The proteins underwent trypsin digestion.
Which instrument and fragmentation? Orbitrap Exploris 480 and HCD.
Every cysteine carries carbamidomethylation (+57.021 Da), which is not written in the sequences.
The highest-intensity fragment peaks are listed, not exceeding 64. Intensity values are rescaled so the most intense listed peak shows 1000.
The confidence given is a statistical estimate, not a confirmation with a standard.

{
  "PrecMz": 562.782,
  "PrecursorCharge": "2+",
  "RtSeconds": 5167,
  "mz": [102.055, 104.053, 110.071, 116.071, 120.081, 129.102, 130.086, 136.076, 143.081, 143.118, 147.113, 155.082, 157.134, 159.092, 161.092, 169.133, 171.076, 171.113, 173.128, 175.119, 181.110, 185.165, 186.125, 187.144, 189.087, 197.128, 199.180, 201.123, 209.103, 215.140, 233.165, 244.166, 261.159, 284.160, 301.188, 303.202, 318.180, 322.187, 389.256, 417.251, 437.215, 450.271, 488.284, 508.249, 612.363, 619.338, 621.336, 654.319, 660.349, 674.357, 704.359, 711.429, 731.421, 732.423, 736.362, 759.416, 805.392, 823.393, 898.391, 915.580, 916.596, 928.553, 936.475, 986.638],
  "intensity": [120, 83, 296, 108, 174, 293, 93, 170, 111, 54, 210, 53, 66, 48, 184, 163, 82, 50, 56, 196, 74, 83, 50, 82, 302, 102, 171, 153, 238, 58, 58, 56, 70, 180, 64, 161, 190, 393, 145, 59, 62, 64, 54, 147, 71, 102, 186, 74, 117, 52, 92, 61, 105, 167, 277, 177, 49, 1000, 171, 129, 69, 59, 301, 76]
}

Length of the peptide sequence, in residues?
10 residues.

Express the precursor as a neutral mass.
1123.549 Da, i.e. (m/z − 1.00728) × 2.

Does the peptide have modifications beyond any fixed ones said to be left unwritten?
No, none to report.

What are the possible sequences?
STISDLADFR
Assignment confidence: 99%

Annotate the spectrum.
{"120.081": "F immonium", "161.092": "a2+", "171.076": "b2-H2O+", "175.119": "y1+", "189.087": "b2+", "284.160": "b3-H2O+", "322.187": "y2+", "437.215": "y3+", "508.249": "y4+", "621.336": "y5+", "736.362": "y6+", "823.393": "y7+", "936.475": "y8+"}
Probably mixed in: FRDLGAVPVITSGNLK [z=3] - y1+ 147.113, y6+ 619.338, b6+ 660.349, y7+ 732.423, b7+ 759.416